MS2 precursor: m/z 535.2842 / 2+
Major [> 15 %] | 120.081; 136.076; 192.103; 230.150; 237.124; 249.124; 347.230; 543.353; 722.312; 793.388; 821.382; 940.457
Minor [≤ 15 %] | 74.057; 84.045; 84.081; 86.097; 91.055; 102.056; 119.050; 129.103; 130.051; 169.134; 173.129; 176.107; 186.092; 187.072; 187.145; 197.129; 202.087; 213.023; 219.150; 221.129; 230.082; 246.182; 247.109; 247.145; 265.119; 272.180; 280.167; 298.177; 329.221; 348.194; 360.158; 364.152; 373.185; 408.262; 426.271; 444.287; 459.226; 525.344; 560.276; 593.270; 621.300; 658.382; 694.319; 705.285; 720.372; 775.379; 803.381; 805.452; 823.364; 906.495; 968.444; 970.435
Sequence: YTFDPVTKV
Confidence: firm, 99%
Alternatives: none in contention
Mods: none | Formula: C51H76N10O15 | Share of listed intensity explained: 52% | Cleavages seen: 6 of 8 | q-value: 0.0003 | From protein: AP-3 complex subunit mu-1 (AP3M1, Q9Y2T2) | Residues: 330-338 | Order not shown by the fragments: P5-V6, K8-V9
Explained peaks: imm(K-NH3) = 84.08, imm(F) = 120.08, imm(Y) = 136.08, PV-CO internal = 169.13, PV internal = 197.13, TF-CO internal = 221.13, TK internal = 230.15, a2 = 237.12, y2 = 246.18, b2-H2O = 247.11, TF internal = 249.12, b2 = 265.12, y5++ = 272.18, PVT-H2O internal = 280.17, PVT internal = 298.18, y3-H2O = 329.22, y3 = 347.23, FDP internal = 360.16, TFD internal = 364.15, PVTK internal = 426.27, FDPV internal = 459.23, y5-H2O = 525.34, y5 = 543.35, y6 = 658.38, y7 = 805.45, y8 = 906.50

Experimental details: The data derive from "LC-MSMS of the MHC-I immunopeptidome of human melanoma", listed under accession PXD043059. The sample analysed here came from Homo sapiens. Experimental condition: extract: MHC class I immunoprecipitated peptides. Undigested sample; no protease applied. Instrument: orbitrap.